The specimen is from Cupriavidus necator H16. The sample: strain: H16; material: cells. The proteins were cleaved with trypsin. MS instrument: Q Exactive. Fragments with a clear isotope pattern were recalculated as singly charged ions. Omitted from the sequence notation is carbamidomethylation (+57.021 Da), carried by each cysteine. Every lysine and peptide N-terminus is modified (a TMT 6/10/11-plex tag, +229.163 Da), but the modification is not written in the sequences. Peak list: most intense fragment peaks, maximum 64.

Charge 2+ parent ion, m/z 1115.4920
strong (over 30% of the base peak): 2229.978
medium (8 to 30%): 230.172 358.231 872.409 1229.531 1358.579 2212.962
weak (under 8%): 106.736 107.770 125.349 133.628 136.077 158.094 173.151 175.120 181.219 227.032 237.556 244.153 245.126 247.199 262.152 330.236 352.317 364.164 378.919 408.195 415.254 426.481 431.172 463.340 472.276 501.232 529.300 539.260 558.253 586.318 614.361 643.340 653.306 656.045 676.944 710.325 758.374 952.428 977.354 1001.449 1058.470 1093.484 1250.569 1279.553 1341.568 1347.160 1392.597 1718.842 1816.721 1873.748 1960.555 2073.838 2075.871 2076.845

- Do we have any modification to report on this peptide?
  None.

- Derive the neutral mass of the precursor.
  2228.969 Da. Working: subtract the proton mass 1.00728 from the m/z, then multiply by 2.

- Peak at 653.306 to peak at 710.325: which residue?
  Spacing 57.019 -> glycine (G), residue mass 57.021.

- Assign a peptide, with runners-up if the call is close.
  {"QGGGGGGGDEGGYGGGAGGGGGYSR": "99%"}

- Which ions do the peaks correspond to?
  175.120 y1 +R | 262.152 y2 +S | 539.260 y5 +GGY | 653.306 y7 +GG | 710.325 y8 +G | 952.428 y12 | 558.253 y13++ +Y | 1229.531 y15 +GG | 1358.579 y16 +E | 358.231 b1 +Q | 415.254 b2 +G | 472.276 b3 +G | 529.300 b4 +G | 586.318 b5 +G | 643.340 b6 +G | 872.409 b9 +GGD | 1001.449 b10 +E | 1058.470 b11 +G | 1392.597 b15 | 158.094 y1-NH3 | 245.126 y2-NH3 | 408.195 y3-NH3 | 1341.568 y16-NH3 | 330.236 a1 | 2229.978 precursor | 136.077 Y immonium | 230.172 intact tag